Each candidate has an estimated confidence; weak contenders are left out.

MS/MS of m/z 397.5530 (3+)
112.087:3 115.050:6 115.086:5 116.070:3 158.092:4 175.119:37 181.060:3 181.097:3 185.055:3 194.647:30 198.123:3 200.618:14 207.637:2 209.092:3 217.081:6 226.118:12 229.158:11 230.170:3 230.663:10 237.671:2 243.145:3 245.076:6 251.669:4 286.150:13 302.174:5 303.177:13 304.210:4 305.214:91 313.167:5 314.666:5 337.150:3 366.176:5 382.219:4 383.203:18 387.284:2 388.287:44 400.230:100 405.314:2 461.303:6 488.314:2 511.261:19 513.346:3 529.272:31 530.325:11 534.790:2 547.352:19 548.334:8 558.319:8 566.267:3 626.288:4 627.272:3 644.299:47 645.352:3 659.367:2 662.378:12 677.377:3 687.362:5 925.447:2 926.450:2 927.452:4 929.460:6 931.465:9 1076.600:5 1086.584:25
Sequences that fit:
* NK[TMTpro]DEPQR, probability 99%
Mods: a TMTpro tag on K2
Calculated monoisotopic mass: 1189.6376 Da
Mass error: -0.4 ppm
Intensity explained: 67%
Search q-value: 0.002
Stretches of unproven order: none
Assigned peaks:
- Imm-R-NH3, 112.087
- y1-NH3, 158.092
- y1, 175.119
- internal PQ-CO, 198.123
- y3++, 200.618
- internal DE-CO, 217.081
- internal PQ, 226.118
- internal DE, 245.076
- y2-NH3, 286.150
- y2, 303.177
- tag ion, 305.214
- y3-H2O, 382.219
- y3-NH3, 383.203
- y3, 400.230
- y4-H2O, 511.261
- y4, 529.272
- b2-NH3, 530.325
- b2, 547.352
- internal K[TMTpro]D, 548.334
- y5-H2O, 626.288
- y5-NH3, 627.272
- y5, 644.299
- b3-NH3, 645.352
- internal K[TMTpro]DE-H2O, 659.367
- b3, 662.378
- internal K[TMTpro]DE, 677.377
- y6, 1076.600

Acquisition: Biological source: Rattus norvegicus. Recorded for this sample: material: hippocampus; time: young adult (8 weeks old at start); extract: phosphopeptide enrichment; tmt mix: ethanol gavage and water gavage rats; fraction: 3. The proteins were cleaved with trypsin. What were the spectra measured on? Q Exactive HF.